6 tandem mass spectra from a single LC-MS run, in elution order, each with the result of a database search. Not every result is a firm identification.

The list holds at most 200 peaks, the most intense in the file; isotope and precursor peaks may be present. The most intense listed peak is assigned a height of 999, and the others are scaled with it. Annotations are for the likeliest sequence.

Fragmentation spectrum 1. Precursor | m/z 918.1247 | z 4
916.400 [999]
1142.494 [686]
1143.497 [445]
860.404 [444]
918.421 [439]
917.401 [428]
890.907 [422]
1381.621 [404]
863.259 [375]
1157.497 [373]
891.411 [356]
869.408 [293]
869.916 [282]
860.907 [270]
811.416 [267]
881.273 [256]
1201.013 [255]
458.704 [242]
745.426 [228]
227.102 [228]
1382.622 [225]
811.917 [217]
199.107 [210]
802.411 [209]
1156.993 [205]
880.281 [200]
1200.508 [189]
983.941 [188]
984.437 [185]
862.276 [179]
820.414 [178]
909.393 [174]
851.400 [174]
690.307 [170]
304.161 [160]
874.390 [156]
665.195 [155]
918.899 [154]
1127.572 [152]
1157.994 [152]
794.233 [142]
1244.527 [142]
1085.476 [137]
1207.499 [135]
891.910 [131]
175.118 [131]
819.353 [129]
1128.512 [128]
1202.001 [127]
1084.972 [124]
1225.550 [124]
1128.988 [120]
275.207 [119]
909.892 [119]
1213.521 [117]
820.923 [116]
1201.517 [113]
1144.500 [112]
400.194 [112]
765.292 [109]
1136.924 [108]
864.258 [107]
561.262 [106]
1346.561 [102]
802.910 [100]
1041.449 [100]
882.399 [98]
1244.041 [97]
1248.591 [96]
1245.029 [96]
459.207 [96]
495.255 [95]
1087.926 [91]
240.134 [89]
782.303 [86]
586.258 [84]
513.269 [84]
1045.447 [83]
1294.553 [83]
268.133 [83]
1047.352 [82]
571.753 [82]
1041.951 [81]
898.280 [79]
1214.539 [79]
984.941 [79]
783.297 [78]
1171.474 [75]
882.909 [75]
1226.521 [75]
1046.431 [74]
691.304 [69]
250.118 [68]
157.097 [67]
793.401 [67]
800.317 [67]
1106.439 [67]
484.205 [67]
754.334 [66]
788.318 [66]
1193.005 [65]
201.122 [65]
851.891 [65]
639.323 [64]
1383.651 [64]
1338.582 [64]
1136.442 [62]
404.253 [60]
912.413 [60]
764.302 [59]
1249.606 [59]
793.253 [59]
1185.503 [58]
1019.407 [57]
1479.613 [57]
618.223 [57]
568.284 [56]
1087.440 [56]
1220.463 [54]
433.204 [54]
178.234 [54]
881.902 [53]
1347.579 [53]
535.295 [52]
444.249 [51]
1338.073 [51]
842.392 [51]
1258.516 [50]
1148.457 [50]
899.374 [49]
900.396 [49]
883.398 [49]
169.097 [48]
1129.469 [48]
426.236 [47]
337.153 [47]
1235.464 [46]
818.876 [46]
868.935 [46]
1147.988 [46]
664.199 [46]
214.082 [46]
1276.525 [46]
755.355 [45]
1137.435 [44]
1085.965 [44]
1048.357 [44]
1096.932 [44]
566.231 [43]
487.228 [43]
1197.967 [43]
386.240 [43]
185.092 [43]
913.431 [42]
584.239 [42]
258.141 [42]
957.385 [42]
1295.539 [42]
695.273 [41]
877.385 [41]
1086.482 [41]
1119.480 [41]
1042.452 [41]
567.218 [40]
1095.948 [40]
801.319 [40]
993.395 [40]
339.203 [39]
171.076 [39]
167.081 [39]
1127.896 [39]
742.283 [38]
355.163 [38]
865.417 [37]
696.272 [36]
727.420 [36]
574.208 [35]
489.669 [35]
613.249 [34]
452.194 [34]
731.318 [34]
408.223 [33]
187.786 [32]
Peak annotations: 175.118 (y(1)); 304.161 (y(2)); 433.204 (y(3)); 561.262 (y(4)); 690.307 (y(5)); 819.353 (y(6)); 916.400 (y(7)); 458.704 (y(7)²⁺); 1045.447 (y(8)); 1142.494 (y(9)); 571.753 (y(9)²⁺); 1213.521 (y(10)); 1381.621 (y(12)); 890.907 (y(15)²⁺); 983.941 (y(17)²⁺); 1041.449 (y(18)²⁺); 1084.972 (y(19)²⁺); 1156.993 (y(21)²⁺); 1200.508 (y(22)²⁺); 1244.041 (y(23)²⁺); 1294.553 (y(24)²⁺); 1338.073 (y(25)²⁺); 898.280 (b(7)); 899.374 (y(7)-NH3); 1479.613 (y(13)-NH3); 881.902 (y(15)-H2O²⁺); 882.399 (y(15)-NH3²⁺); 1119.480 (y(20)-H2O²⁺); 1147.988 (y(21)-H2O²⁺); 584.239 (b(5)-H3PO4); 664.199 (b(5)-H2O); 665.195 (b(5)-NH3); 793.253 (b(6)-H2O); 794.233 (b(6)-NH3); 800.317 (b(7)-H3PO4); 880.281 (b(7)-H2O); 881.273 (b(7)-NH3); 489.669 (b(8)-NH3²⁺); 742.283 (b(14)-H2O²⁺); 1095.948 (b(21)-H3PO4²⁺); 1220.463 (b(23)-NH3²⁺); 157.097 (internal-SP-CO); 167.081 (internal-SP-H2O); 169.097 (internal-PA); 185.092 (internal-SP); 199.107 (internal-PE-CO); 227.102 (internal-PE); 240.134 (internal-PAA); 355.163 (internal-DPAA); 400.194 (internal-DQR); 484.205 (internal-PEEQ); 613.249 (internal-PEEQE); 459.207 (y(7)²⁺ isotope); 801.319 (b(7)-H3PO4 isotope); 891.411 (y(15)²⁺ isotope); 891.910 (y(15)²⁺ 2nd isotope); 917.401 (y(7) isotope); 984.437 (y(17)²⁺ isotope); 984.941 (y(17)²⁺ 2nd isotope); 1041.951 (y(18)²⁺ isotope); 1042.452 (y(18)²⁺ 2nd isotope); 1085.476 (y(19)²⁺ isotope); 1143.497 (y(9) isotope); 1144.500 (y(9) 2nd isotope); 1157.497 (y(21)²⁺ isotope); 1157.994 (y(21)²⁺ 2nd isotope); 1201.013 (y(22)²⁺ isotope); 1201.517 (y(22)²⁺ 2nd isotope); 1338.582 (y(25)²⁺ isotope); 1382.622 (y(12) isotope)
Call: QRS[Phospho]DDESPSTSSGSSDADQRDPAAPEPEEQEER
Estimated probability: 99%
Intensity explained: 51%

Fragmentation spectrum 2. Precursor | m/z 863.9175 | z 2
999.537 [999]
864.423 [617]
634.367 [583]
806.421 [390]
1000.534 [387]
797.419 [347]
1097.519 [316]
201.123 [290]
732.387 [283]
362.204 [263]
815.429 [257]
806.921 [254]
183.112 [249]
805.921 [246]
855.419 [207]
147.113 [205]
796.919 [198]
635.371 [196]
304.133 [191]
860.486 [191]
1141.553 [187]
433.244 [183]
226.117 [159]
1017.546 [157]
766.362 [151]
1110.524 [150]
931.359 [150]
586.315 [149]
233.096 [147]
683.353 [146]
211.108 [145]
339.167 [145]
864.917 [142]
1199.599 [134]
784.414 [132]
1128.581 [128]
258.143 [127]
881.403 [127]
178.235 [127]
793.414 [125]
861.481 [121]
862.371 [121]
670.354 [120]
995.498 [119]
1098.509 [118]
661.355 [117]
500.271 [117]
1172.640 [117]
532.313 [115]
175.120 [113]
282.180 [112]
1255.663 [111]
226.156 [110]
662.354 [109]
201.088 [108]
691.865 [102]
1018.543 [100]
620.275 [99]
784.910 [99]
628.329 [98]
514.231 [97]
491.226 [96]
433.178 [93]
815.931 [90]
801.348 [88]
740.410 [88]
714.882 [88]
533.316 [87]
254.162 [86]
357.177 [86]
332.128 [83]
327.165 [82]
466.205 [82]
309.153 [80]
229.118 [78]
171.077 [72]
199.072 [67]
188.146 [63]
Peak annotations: 147.113 (y(1)); 362.204 (y(3)); 433.244 (y(4)); 532.313 (y(5)); 661.355 (y(6)); 732.387 (y(7)); 860.486 (y(8)); 229.118 (b(2)); 357.177 (b(3)); 258.143 (y(2)-NH3); 586.315 (y(11)-H3PO4²⁺); 211.108 (b(2)-H2O); 339.167 (b(3)-H2O); 201.123 (a(2)); 855.419 (p-NH3²⁺)
Call: EVQTS[Phospho]ELKAEVASQK
Estimated probability: 85%
Close rivals: EVQT[Phospho]SELKAEVASQK (prob. 15%)
Intensity explained: 19%

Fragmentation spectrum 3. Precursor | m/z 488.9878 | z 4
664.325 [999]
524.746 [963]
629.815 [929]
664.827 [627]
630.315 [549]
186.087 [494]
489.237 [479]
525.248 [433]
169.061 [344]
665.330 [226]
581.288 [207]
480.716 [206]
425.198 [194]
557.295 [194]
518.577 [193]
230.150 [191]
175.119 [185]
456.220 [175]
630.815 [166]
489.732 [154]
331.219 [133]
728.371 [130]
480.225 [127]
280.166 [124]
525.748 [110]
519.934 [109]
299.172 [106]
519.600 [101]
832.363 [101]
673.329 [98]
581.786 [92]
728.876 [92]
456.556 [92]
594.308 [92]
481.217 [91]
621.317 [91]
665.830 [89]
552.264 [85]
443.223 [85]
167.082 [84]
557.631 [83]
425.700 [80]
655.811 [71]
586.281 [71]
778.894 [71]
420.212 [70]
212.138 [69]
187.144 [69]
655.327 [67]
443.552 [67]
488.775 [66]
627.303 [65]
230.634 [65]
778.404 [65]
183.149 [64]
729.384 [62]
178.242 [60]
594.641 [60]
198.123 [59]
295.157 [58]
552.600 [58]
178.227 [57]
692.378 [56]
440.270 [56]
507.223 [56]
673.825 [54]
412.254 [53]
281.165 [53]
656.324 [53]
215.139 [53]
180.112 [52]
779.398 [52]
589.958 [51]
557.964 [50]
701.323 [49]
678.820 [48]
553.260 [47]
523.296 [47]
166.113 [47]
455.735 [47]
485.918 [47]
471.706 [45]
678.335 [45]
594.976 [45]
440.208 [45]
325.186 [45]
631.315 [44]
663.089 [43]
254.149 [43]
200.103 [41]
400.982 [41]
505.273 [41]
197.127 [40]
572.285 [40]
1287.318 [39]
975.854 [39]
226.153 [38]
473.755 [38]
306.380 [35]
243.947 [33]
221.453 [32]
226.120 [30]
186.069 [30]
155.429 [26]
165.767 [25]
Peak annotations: 175.119 (y(1)); 331.219 (y(2)); 166.113 (y(2)²⁺); 230.634 (y(3)²⁺); 295.157 (y(4)²⁺); 425.198 (y(6)²⁺); 524.746 (y(8)²⁺); 581.288 (y(9)²⁺); 629.815 (y(10)²⁺); 420.212 (y(10)³⁺); 518.577 (y(12)³⁺); 552.264 (y(13)³⁺); 589.958 (y(14)³⁺); 186.087 (b(2)); 299.172 (b(3)); 572.285 (y(4)-NH3); 701.323 (y(5)-NH3); 832.363 (y(6)-NH3); 480.716 (y(7)-NH3²⁺); 664.325 (y(11)-H3PO4²⁺); 728.371 (y(12)-H3PO4²⁺); 778.894 (y(13)-H3PO4²⁺); 169.061 (b(2)-NH3); 281.165 (b(3)-H2O); 187.144 (internal-LT-CO); 197.127 (internal-LT-H2O); 200.103 (internal-AQ); 212.138 (internal-TK-H2O); 215.139 (internal-LT); 230.150 (internal-TK); 425.700 (y(6)²⁺ isotope); 481.217 (y(7)-NH3²⁺ isotope); 525.248 (y(8)²⁺ isotope); 525.748 (y(8)²⁺ 2nd isotope); 552.600 (y(13)³⁺ isotope); 581.786 (y(9)²⁺ isotope); 630.315 (y(10)²⁺ isotope); 630.815 (y(10)²⁺ 2nd isotope); 631.315 (y(10)²⁺ 3rd isotope); 664.827 (y(11)-H3PO4²⁺ isotope); 665.330 (y(11)-H3PO4²⁺ 2nd isotope); 665.830 (y(11)-H3PO4²⁺ 3rd isotope); 728.876 (y(12)-H3PO4²⁺ isotope); 729.384 (y(12)-H3PO4²⁺ 2nd isotope); 779.398 (y(13)-H3PO4²⁺ isotope)
Call: GQLTKS[Phospho]PLAQMEEERR
Estimated probability: 99%
Intensity explained: 68%

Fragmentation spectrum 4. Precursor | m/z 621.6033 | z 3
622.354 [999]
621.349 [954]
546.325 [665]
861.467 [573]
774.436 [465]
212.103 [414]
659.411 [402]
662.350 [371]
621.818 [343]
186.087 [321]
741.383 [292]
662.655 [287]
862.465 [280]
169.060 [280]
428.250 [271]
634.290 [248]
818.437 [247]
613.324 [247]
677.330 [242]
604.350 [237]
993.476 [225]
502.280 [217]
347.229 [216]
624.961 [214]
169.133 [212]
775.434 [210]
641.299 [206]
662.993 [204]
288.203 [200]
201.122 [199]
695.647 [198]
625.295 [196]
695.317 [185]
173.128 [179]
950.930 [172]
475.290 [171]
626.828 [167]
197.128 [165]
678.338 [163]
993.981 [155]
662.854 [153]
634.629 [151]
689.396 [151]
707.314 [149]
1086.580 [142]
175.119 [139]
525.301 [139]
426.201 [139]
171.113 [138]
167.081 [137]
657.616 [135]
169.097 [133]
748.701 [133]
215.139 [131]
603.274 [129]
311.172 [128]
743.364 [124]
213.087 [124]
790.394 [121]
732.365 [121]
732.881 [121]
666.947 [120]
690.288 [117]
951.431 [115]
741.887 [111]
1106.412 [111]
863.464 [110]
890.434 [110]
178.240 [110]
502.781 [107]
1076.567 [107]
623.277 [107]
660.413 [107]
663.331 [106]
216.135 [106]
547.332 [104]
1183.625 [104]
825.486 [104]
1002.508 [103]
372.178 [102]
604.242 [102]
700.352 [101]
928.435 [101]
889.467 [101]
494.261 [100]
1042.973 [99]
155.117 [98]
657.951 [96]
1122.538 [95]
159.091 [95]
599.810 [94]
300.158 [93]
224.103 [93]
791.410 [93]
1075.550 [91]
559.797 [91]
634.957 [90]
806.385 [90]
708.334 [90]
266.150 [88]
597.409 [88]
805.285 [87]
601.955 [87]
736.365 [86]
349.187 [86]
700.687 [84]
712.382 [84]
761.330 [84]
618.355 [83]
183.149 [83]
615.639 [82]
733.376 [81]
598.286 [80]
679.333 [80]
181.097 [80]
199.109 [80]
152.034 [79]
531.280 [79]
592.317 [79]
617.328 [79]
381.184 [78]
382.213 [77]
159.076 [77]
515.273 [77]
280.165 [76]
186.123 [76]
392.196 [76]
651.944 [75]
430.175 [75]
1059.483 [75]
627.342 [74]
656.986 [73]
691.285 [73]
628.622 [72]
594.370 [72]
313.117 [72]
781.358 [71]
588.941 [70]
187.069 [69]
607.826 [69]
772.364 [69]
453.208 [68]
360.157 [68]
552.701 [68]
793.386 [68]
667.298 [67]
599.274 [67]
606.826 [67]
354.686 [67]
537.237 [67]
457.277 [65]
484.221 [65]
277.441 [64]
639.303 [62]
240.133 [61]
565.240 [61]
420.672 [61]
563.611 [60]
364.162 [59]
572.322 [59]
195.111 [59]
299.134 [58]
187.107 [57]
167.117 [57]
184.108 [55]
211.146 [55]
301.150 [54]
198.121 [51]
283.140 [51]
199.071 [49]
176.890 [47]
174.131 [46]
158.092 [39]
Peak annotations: 347.229 (y(3)); 475.290 (y(4)); 546.325 (y(5)); 659.411 (y(6)); 774.436 (y(7)); 861.467 (y(8)); 186.087 (b(2)); 457.277 (y(4)-H2O); 1086.580 (y(11)-H3PO4); 1183.625 (y(12)-H3PO4); 592.317 (y(12)-H3PO4²⁺); 169.060 (b(2)-NH3); 805.285 (b(9)-H3PO4); 1106.412 (b(12)-H3PO4); 158.092 (a(2)); 588.941 (p-H3PO4³⁺); 283.140 (internal-AQT-H2O); 300.158 (internal-DLA); 301.150 (internal-AQT); 547.332 (y(5) isotope); 660.413 (y(6) isotope); 775.434 (y(7) isotope); 862.465 (y(8) isotope); 863.464 (y(8) 2nd isotope)
Call: GQGTAS[Phospho]PGS[Phospho]VSDLAQTVK
Estimated probability: 80%
Close rivals: GQGT[Phospho]ASPGS[Phospho]VSDLAQTVK (prob. 15%); GQGT[Phospho]AS[Phospho]PGSVSDLAQTVK (prob. 5%)

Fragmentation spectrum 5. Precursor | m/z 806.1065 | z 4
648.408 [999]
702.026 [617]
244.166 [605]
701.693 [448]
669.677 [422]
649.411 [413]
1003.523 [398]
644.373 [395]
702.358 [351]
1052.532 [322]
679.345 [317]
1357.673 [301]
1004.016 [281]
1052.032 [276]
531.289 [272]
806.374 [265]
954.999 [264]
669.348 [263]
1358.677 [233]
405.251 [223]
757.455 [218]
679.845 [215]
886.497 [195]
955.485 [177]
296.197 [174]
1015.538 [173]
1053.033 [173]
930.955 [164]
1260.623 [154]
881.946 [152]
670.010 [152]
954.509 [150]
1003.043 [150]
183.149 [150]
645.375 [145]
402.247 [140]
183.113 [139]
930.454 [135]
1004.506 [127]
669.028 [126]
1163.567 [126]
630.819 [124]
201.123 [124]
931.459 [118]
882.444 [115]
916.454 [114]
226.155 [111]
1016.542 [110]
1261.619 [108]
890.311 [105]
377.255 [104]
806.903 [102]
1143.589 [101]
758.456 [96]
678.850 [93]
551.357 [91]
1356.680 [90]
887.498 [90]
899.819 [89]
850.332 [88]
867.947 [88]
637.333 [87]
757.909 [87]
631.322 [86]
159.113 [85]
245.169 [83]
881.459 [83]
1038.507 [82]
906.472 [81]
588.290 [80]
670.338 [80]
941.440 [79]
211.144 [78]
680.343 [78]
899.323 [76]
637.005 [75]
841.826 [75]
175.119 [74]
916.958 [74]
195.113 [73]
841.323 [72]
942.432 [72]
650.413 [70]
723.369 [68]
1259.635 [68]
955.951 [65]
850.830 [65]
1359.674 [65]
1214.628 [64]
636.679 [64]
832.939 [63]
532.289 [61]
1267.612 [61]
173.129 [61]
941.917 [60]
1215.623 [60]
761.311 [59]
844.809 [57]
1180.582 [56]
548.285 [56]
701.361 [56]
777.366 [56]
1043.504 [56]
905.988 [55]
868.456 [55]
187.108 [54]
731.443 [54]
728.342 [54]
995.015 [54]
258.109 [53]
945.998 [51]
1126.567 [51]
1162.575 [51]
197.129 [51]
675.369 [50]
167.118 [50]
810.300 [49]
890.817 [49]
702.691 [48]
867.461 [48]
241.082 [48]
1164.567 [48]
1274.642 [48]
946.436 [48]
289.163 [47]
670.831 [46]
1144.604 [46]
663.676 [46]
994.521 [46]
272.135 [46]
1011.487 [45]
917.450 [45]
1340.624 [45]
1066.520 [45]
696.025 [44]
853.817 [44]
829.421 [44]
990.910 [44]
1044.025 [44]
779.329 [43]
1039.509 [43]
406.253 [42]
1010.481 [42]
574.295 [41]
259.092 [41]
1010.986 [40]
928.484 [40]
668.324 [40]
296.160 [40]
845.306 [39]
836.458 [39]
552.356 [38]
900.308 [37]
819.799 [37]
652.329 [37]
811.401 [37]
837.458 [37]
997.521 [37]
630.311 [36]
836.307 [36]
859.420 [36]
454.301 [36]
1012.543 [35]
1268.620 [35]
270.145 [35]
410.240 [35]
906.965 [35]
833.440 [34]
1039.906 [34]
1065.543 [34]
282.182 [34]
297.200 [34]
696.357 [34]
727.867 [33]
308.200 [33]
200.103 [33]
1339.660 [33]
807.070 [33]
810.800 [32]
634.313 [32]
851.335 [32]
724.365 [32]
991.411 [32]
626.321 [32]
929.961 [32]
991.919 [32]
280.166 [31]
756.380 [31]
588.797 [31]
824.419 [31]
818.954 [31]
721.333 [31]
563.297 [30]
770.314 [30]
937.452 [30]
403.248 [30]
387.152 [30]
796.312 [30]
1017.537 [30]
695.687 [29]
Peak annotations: 175.119 (y(1)); 289.163 (y(2)); 402.247 (y(3)); 531.289 (y(4)); 644.373 (y(5)); 757.455 (y(6)); 886.497 (y(7)); 1015.538 (y(8)); 1143.589 (y(9)); 1214.628 (y(10)); 187.108 (b(2)); 899.323 (b(15)²⁺); 1039.906 (b(18)²⁺); 272.135 (y(2)-NH3); 997.521 (y(8)-H2O); 1126.567 (y(9)-NH3); 563.297 (y(9)-H2O²⁺); 770.314 (b(14)-H3PO4²⁺); 810.300 (b(14)-H2O²⁺); 850.332 (b(15)-H3PO4²⁺); 890.311 (b(15)-H2O²⁺); 990.910 (b(18)-H3PO4²⁺); 159.113 (a(2)); 403.248 (y(3) isotope); 532.289 (y(4) isotope); 645.375 (y(5) isotope); 758.456 (y(6) isotope); 810.800 (b(14)-H2O²⁺ isotope); 850.830 (b(15)-H3PO4²⁺ isotope); 851.335 (b(15)-H3PO4²⁺ 2nd isotope); 887.498 (y(7) isotope); 890.817 (b(15)-H2O²⁺ isotope); 899.819 (b(15)²⁺ isotope); 991.411 (b(18)-H3PO4²⁺ isotope); 991.919 (b(18)-H3PO4²⁺ 2nd isotope); 1016.542 (y(8) isotope); 1017.537 (y(8) 2nd isotope); 1215.623 (y(10) isotope)
Call: SVVNS[Phospho]PHHS[Phospho]TQSDTC[Carbamidomethyl]PLAQEEILEINR
Estimated probability: 25%
Close rivals: SVVNS[Phospho]PHHSTQS[Phospho]DTC[Carbamidomethyl]PLAQEEILEINR (prob. 20%); SVVNS[Phospho]PHHST[Phospho]QSDTC[Carbamidomethyl]PLAQEEILEINR (prob. 10%); SVVNS[Phospho]PHHSTQSDT[Phospho]C[Carbamidomethyl]PLAQEEILEINR (prob. 5%)

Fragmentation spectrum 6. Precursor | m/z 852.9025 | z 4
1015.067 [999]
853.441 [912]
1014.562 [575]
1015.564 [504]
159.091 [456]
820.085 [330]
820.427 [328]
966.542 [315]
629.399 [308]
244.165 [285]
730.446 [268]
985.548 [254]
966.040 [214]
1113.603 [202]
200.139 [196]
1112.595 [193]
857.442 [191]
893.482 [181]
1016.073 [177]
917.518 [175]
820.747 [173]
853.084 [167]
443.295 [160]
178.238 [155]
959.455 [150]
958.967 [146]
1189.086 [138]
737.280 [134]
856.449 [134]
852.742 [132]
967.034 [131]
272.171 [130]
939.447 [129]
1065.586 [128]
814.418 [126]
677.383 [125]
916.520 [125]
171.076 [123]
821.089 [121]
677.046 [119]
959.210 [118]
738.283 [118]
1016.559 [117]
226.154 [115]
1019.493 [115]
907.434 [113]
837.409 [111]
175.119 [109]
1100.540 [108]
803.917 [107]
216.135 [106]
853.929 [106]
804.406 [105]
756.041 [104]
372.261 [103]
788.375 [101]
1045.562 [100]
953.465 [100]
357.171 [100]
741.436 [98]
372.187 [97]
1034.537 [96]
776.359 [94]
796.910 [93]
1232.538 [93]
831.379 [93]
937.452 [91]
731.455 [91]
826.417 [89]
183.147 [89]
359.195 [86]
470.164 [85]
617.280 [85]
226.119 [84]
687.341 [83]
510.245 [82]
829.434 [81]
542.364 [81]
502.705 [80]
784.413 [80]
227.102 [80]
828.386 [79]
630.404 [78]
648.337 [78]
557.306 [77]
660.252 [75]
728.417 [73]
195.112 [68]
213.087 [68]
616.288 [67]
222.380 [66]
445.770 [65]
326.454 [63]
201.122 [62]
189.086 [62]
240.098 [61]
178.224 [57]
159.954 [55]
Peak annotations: 244.165 (y(2)); 372.261 (y(3)); 443.295 (y(4)); 542.364 (y(5)); 629.399 (y(6)); 730.446 (y(7)); 916.520 (y(8)); 1045.562 (y(9)); 917.518 (y(16)²⁺); 966.040 (y(17)²⁺); 1014.562 (y(18)²⁺); 826.417 (y(22)³⁺); 216.135 (b(2)); 470.164 (b(4)); 226.154 (y(2)-H2O); 372.187 (b(4)-H3PO4); 737.280 (b(7)-H3PO4); 359.195 (internal-TSVA); 159.091 (immonium W); 630.404 (y(6) isotope); 731.455 (y(7) isotope); 738.283 (b(7)-H3PO4 isotope); 966.542 (y(17)²⁺ isotope); 1015.067 (y(18)²⁺ isotope); 1015.564 (y(18)²⁺ 2nd isotope); 1016.073 (y(18)²⁺ 3rd isotope)
Call: SKSS[Phospho]PTS[Phospho]PTSC[Carbamidomethyl]TPPPRPPVLEEWTSVAKPK
Estimated probability: 50%
Close rivals: SKS[Phospho]SPTS[Phospho]PTSC[Carbamidomethyl]TPPPRPPVLEEWTSVAKPK (prob. 15%); SKSS[Phospho]PT[Phospho]SPTSC[Carbamidomethyl]TPPPRPPVLEEWTSVAKPK (prob. 10%)

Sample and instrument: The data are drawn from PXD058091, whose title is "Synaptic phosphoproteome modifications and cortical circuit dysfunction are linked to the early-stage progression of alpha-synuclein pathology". Species sampled: Mus musculus. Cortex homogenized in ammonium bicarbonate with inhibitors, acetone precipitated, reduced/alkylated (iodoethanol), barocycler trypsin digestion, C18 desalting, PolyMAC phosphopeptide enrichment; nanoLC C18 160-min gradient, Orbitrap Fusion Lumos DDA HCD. Conditions of this sample: strain: C57; material: sensorimotor cortex homogenate; treatment: alpha-synuclein preformed fibrils; time: 3 months post-injection; extract: phosphopeptide enrichment (PolyMAC). Proteins were cut into peptides with trypsin. Mass spectrometer Orbitrap Fusion Lumos, fragmentation HCD.